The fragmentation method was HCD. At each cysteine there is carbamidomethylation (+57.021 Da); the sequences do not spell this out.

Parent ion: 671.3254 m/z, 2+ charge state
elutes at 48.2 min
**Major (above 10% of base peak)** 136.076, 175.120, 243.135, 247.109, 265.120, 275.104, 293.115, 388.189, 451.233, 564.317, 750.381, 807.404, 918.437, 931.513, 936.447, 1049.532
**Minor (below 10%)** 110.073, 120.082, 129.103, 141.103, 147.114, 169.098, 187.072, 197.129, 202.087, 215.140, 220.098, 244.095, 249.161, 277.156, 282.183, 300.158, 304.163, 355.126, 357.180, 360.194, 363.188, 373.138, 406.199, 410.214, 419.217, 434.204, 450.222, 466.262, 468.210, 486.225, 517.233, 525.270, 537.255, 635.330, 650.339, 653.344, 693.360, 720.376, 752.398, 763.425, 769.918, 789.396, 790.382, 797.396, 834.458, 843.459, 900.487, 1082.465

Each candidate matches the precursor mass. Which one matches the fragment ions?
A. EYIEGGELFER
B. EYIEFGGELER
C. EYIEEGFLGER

A
Matched b and y ions: 12 for A, 8 for B and 8 for C.

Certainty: secure
Explained peaks: 120.082 [Imm-F], 136.076 [Imm-Y], 175.120 [y1], 187.072 [internal-EG], 215.140 [internal-IE-CO], 243.135 [internal-IE], 244.095 [internal-EGG], 249.161 [internal-YI-CO], 265.120 [a2], 275.104 [b2-H2O], 277.156 [internal-YI], 293.115 [b2], 300.158 [internal-IEG], 304.163 [y2], 357.180 [internal-IEGG], 373.138 [internal-EGGE], 388.189 [b3-H2O], 406.199 [b3], 434.204 [y3-NH3], 451.233 [y3], 517.233 [b4-H2O], 525.270 [y9++], 564.317 [y4], 693.360 [y5], 750.381 [y6], 789.396 [y7-H2O], 790.382 [y7-NH3], 807.404 [y7], 918.437 [y8-H2O], 936.447 [y8], 1049.532 [y9]